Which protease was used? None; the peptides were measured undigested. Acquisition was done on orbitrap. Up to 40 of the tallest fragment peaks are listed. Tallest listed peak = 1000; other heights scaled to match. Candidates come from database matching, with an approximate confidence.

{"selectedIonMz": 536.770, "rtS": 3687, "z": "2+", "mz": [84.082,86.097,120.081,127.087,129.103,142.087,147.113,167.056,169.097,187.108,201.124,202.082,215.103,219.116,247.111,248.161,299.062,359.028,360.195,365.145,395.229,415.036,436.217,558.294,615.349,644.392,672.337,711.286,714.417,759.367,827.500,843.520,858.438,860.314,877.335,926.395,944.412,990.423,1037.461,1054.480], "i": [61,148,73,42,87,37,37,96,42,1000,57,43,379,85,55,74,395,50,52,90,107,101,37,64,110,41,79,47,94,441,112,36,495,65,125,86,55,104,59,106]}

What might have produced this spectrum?
DVVSNYFTK, firm

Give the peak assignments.
147.113,y1
248.161,y2
395.229,y3
558.294,y4
672.337,y5
759.367,y6
858.438,y7
215.103,b2
129.103,y1-H2O
187.108,a2
202.082,internal SN
365.145,internal SNY
84.082,immonium K-NH3
120.081,immonium F